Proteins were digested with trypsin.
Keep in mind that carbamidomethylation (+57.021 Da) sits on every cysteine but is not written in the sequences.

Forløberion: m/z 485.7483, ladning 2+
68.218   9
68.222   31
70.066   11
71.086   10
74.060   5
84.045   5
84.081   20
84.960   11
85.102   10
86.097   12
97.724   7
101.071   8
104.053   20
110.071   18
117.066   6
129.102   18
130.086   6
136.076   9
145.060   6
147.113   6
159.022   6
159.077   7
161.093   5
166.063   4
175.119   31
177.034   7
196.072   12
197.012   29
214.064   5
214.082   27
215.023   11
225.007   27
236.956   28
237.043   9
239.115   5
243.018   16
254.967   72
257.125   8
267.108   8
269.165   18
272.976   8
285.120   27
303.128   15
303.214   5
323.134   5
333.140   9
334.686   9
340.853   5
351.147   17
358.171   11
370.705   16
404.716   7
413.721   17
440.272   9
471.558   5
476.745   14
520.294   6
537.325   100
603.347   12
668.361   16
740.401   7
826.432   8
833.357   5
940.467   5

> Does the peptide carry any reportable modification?
Nope.

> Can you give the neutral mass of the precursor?
It is 969.482 Da, since (m/z − 1.00728) × 2 gives that value.

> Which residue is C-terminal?
Arginine, written R.

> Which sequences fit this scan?
GSSAMPHKR [99%]

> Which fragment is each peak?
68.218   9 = n/a
68.222   31 = n/a
70.066   11 = imm P
71.086   10 = n/a
74.060   5 = n/a
84.045   5 = n/a
84.081   20 = imm K-NH3
84.960   11 = n/a
85.102   10 = n/a
86.097   12 = n/a
97.724   7 = n/a
101.071   8 = n/a
104.053   20 = imm M
110.071   18 = imm H
117.066   6 = a2
129.102   18 = n/a
130.086   6 = n/a
136.076   9 = n/a
145.060   6 = b2
147.113   6 = n/a
159.022   6 = n/a
159.077   7 = int. SA
161.093   5 = n/a
166.063   4 = n/a
175.119   31 = y1
177.034   7 = n/a
196.072   12 = n/a
197.012   29 = n/a
214.064   5 = n/a
214.082   27 = b3-H2O
215.023   11 = n/a
225.007   27 = n/a
236.956   28 = n/a
237.043   9 = n/a
239.115   5 = n/a
243.018   16 = n/a
254.967   72 = n/a
257.125   8 = n/a
267.108   8 = n/a
269.165   18 = y4^2
272.976   8 = n/a
285.120   27 = b4-H2O
303.128   15 = b4
303.214   5 = y2
323.134   5 = n/a
333.140   9 = n/a
334.686   9 = y5^2
340.853   5 = n/a
351.147   17 = n/a
358.171   11 = n/a
370.705   16 = n/a
404.716   7 = y7-H2O^2
413.721   17 = y7^2
440.272   9 = y3
471.558   5 = n/a
476.745   14 = precursor-H2O^2
520.294   6 = y4-NH3
537.325   100 = y4
603.347   12 = n/a
668.361   16 = y5
740.401   7 = n/a
826.432   8 = y7
833.357   5 = n/a
940.467   5 = n/a

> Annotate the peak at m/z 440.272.
At m/z 440.272: y3, corresponding to the last 3 residues (HKR), charge 1+.